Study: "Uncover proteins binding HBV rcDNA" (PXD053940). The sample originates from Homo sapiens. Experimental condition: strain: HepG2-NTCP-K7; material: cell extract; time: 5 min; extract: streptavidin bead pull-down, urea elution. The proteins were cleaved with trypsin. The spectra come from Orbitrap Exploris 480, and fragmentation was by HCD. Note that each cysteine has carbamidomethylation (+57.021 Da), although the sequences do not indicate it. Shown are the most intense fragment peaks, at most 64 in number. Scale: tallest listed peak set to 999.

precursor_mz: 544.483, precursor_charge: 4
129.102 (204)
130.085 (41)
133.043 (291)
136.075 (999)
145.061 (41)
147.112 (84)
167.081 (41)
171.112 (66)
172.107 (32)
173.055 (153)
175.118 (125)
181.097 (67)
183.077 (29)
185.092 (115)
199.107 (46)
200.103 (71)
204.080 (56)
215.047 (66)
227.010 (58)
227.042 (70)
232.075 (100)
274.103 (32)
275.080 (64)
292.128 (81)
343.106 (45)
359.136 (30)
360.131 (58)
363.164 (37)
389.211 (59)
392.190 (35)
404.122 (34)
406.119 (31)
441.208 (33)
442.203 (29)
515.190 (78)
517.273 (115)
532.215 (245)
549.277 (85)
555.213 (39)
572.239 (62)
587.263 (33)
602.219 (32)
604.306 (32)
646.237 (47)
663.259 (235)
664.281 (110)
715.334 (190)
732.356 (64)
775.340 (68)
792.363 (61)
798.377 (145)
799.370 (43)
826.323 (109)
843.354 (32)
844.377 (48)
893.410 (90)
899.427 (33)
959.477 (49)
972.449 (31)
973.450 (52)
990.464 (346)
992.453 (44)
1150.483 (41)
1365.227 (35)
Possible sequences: {"KENCMYQACPTQDCNKK": 0.99}
Modified residues: only the fixed ones
Intensity explained: 65%
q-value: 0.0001
Protein match: Replication protein A 70 kDa DNA-binding subunit (RPA1, P27694)
Neutral mass: 2173.903 Da
Ions assigned: y1-18 = 129.102 | y1-17 = 130.085 | imm C(cam) = 133.043 | imm Y = 136.075 | y1 = 147.112 | int. PT-28 = 171.112 | int. QA-28 = 172.107 | int. PT-18 = 181.097 | int. PT = 199.107 | int. QA = 200.103 | int. AC-28 = 204.080 | int. AC = 232.075 | int. NC = 275.080 | int. YQ = 292.128 | int. CPT = 359.136 | int. QAC = 360.131 | int. YQA = 363.164 | int. ENC = 404.122 | int. NCM = 406.119 | b4-17 = 515.190 | b4 = 532.215 | y4 = 549.277 | int. PTQDC = 602.219 | b5-17 = 646.237 | b5 = 663.259 | y6-17 = 775.340 | y6 = 792.363 | b6 = 826.323 | y7 = 893.410 | y8-18 = 972.449 | y8 = 990.464 | y9 = 1150.483